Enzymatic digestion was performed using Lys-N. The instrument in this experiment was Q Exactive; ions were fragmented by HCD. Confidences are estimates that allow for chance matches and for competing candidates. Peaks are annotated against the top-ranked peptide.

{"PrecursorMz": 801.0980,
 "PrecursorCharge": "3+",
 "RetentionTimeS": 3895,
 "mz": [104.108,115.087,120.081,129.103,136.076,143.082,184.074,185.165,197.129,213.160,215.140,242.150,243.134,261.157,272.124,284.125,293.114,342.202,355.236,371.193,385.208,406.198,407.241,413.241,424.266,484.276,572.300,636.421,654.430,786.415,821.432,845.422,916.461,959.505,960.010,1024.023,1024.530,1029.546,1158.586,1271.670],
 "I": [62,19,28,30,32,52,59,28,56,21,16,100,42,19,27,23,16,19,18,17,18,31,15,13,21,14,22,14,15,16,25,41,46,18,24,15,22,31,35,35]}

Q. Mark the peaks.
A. y2 261.157 | y8 845.422 | y9 916.461 | y10 1029.546 | y11 1158.586 | y12 1271.670 | y16++ 821.432 | y18++ 959.505 | y19++ 1024.023 | b2 143.082 | b3 242.150 | b4 355.236 | b5 484.276 | y1-H2O 129.103 | a2 115.087 | internal VL-CO 185.165 | internal VL 213.160 | internal LE-CO 215.140 | internal LE 243.134 | internal AAE 272.124 | internal EY 293.114 | internal VLE 342.202 | internal AAEV 371.193 | internal LAAE 385.208 | internal LEY 406.198 | internal AVLE 413.241 | Y immonium 136.076 | y18++ 13C 960.010 | y19++ 13C 1024.530

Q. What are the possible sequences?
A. AAVLEYLAAEVLELAGNAARDNK
Reliability: almost certain, 99%

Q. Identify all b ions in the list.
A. b2, b3, b4 and b5.